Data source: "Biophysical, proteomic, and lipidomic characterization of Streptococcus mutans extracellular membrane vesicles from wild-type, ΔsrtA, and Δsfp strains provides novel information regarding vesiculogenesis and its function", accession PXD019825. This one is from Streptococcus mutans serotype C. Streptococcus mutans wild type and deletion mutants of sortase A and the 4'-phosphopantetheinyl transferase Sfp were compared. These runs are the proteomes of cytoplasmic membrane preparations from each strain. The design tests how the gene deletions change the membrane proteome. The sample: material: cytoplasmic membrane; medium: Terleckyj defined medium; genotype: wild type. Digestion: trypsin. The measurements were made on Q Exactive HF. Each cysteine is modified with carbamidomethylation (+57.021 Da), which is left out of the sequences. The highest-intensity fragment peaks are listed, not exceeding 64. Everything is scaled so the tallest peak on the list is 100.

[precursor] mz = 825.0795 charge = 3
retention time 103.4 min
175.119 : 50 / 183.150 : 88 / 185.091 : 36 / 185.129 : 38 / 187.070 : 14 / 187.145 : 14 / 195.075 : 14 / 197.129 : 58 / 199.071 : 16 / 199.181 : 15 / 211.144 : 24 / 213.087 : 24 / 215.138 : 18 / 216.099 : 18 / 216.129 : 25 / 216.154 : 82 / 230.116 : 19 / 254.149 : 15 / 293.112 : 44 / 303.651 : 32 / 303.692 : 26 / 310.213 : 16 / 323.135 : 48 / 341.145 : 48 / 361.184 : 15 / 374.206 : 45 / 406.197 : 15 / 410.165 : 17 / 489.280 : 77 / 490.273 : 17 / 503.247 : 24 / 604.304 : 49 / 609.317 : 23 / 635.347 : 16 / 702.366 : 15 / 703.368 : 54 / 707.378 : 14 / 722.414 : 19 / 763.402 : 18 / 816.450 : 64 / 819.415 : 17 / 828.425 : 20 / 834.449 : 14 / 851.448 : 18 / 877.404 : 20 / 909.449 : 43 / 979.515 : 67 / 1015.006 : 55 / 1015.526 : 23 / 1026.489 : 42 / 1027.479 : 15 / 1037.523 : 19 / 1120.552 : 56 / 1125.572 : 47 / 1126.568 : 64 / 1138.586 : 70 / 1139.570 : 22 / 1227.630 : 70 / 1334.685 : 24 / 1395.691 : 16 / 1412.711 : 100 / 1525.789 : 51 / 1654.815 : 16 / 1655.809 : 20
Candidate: ETQSPIYELGQTFYLVDKGER (99%)
Mods: none | Calculated mass: 2472.2173 Da | Precursor error: -0.2 ppm | Share of listed intensity explained: 44% | Backbone bonds with an ion: 13 of 20 | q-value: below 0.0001 | Source protein: tetrahydrofolate synthase (IGS65_003380, A0AAX1K4V4) | Organism: Streptococcus mutans | Precursor neutral mass: 2472.217 Da | Order not shown by the fragments: E1-I6, G10-Q11, G19-E20
Fragment annotation: 175.119 = y1, 213.087 = b2-H2O, 341.145 = b3-H2O, 361.184 = y3, 374.206 = PIY internal, 406.197 = IYE internal, 489.280 = y4, 503.247 = PIYE internal, 604.304 = y5, 703.368 = y6, 763.402 = y13++, 816.450 = y7, 819.415 = p-NH3+++, 909.449 = y15++, 979.515 = y8, 1126.568 = y9, 1227.630 = y10, 1395.691 = y12-NH3, 1412.711 = y12, 1525.789 = y13, 1654.815 = y14, 1655.809 = y14 isotope